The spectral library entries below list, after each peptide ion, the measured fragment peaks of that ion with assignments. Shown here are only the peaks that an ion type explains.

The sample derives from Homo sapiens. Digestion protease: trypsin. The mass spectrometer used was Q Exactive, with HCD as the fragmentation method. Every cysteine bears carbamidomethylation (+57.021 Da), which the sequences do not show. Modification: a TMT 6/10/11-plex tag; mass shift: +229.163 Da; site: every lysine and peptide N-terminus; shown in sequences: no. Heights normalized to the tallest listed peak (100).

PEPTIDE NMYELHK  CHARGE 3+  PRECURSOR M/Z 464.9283
136.076,36.8[imm(Y)] 230.170,73.7[intact tag] 251.150,5.5[internal LH] 257.171,61.4[y2^2+] 316.218,5.2[a1]
344.213,49.6[b1] 359.249,2.7[y1-17] 376.276,100.0[y1] 447.259,18.9[a2] 475.253,77.7[b2]
495.323,5.5[y2-18] 513.334,53.2[y2] 610.322,15.6[a3] 626.414,6.9[y3] 638.316,46.2[b3]
739.364,22.0[a4] 755.461,2.8[y4] 767.359,68.7[b4] 880.444,9.1[b5] 918.522,2.0[y5]
Match probability: 99%

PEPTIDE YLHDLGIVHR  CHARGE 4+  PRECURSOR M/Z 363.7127
156.592,2.7[y2^2+] 158.092,1.9[y1-17] 175.119,15.2[y1] 230.170,33.4[intact tag] 294.167,2.8[y2-18]
295.152,2.4[y2-17] 312.178,17.3[y2] 322.191,13.9[b3^2+] 359.212,100.0[precursor-18^4+] 379.705,29.8[b4^2+]
393.233,14.3[b1] 411.246,7.9[y3] 436.246,1.0[b5^2+] 464.758,8.1[b6^2+] 478.322,4.0[a2]
506.317,21.1[b2] 581.353,4.4[y5] 758.402,3.0[b4]
Match probability: 99%

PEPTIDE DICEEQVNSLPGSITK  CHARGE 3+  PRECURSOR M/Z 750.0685
155.082,8.9[internal PG] 184.072,4.1[internal NS-18] 202.083,7.3[internal NS] 214.119,4.5[internal VN] 224.103,4.2[internal PGS-18]
230.170,29.4[intact tag] 240.098,5.9[internal EQ-18] 241.082,6.1[internal EE-18] 242.113,11.3[internal PGS] 258.108,4.5[internal EQ]
259.092,6.0[internal EE] 345.197,11.2[b1] 376.276,35.2[y1] 407.255,2.9[y6-18^2+] 416.260,9.7[y6^2+]
430.287,3.7[a2] 458.281,18.8[b2] 477.323,41.7[y2] 590.318,3.0[a3] 590.407,6.8[y3]
618.312,30.9[b3] 677.440,12.2[y4] 719.360,5.4[a4] 734.462,17.1[y5] 747.355,40.7[b4]
813.506,3.7[y6-18] 831.514,100.0[y6] 848.401,6.7[a5] 876.397,34.1[b5] 976.459,9.5[a6]
986.447,3.3[b6-18] 1004.456,49.1[b6] 1103.523,17.8[b7] 1217.573,5.6[b8] 1286.587,7.8[b9-18]
1304.607,4.3[b9]
Match probability: 99%

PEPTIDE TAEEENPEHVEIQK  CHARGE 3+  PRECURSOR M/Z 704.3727
199.108,9.7[internal PE-28] 209.140,24.3[internal HV-28] 227.103,13.0[internal PE] 230.170,59.2[intact tag] 237.134,35.8[internal HV]
249.098,5.4[internal EH-18] 267.108,4.6[internal EH] 331.218,11.7[b1] 346.151,5.3[internal PEH-18] 348.166,9.3[internal EHV-18]
364.162,11.3[internal PEH] 366.177,7.1[internal EHV] 376.275,54.8[y1] 402.254,12.9[b2] 487.307,10.9[y2-17]
491.802,9.1[y6^2+] 504.334,57.4[y2] 531.297,30.5[b3] 617.418,39.5[y3] 624.786,5.2[b9-18^2+]
632.345,7.9[a4] 633.792,30.7[b9^2+] 660.340,34.9[b4] 683.326,7.7[b10^2+] 728.450,12.3[y4-18]
746.461,87.1[y4] 747.848,12.1[b11^2+] 761.389,11.7[a5] 789.382,59.0[b5] 845.528,50.4[y5]
875.430,14.0[a6] 886.404,8.2[b6-17] 903.425,100.0[b6] 982.589,15.2[y6] 1000.476,6.1[b7]
1101.523,13.6[a8] 1111.634,4.7[y7] 1112.498,5.7[b8-17] 1129.520,62.7[b8]
Match probability: 99%

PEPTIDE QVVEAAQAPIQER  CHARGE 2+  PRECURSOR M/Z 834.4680
158.092,4.9[y1-17] 175.119,41.0[y1] 183.149,10.8[internal PI-28] 211.144,4.1[internal PI] 230.170,59.1[intact tag]
258.108,2.8[internal QE] 304.162,2.9[y2] 330.234,33.7[a1] 339.203,11.5[internal PIQ] 358.228,100.0[b1]
415.194,8.7[y3-17] 429.303,10.7[a2] 457.297,53.8[b2] 468.246,4.6[internal PIQE] 528.371,8.2[a3]
556.366,28.9[b3] 625.332,13.0[y5-17] 642.354,19.9[y5] 657.412,8.1[a4] 685.408,35.6[b4]
696.368,4.8[y6-17] 713.394,12.9[y6] 756.447,28.0[b5] 824.426,3.2[y7-17] 825.460,3.0[precursor-18^2+]
825.954,8.5[precursor-17^2+] 827.481,27.1[b6] 841.453,8.7[y7] 912.492,10.8[y8] 955.538,23.3[b7]
983.527,33.9[y9] 1026.579,18.3[b8] 1112.567,26.2[y10] 1211.640,36.7[y11] 1310.706,45.8[y12]
Match probability: 99%